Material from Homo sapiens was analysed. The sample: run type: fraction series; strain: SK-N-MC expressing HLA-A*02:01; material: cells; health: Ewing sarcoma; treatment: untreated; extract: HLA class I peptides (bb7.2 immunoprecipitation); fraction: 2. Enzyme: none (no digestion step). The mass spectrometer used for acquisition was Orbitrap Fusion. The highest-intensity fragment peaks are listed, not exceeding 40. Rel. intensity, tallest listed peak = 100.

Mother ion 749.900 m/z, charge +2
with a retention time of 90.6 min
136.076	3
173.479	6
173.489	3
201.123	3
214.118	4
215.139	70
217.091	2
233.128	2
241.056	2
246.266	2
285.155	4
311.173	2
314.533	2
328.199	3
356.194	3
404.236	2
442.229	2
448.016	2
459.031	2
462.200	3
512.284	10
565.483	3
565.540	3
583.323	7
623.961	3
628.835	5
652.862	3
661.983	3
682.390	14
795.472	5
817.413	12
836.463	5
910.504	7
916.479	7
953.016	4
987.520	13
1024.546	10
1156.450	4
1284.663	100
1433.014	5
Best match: GGVAAGVAVLDNPYPV (secure, 99%)
Mods: none; Share of listed intensity explained: 79%; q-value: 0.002; From protein: Glutathione synthetase (GSS, P48637); Location: 459-474; Taxon: Homo sapiens; Residues the ladder does not order: G1-V3, G6-V7, P13-Y14, P15-V16
Annotated peaks: 1284.663 is b14 | 215.139 is y2 | 682.390 is b9 | 987.520 is y9 | 817.413 is y7 | 512.284 is b7 | 1024.546 is b12 | 910.504 is b11 | 583.323 is b8 | 916.479 is y8 | 795.472 is b10 | 214.118 is b3 | 285.155 is b4 | 136.076 is Imm-Y | 328.199 is a5 | 356.194 is b5 | 442.229 is internal-VLDN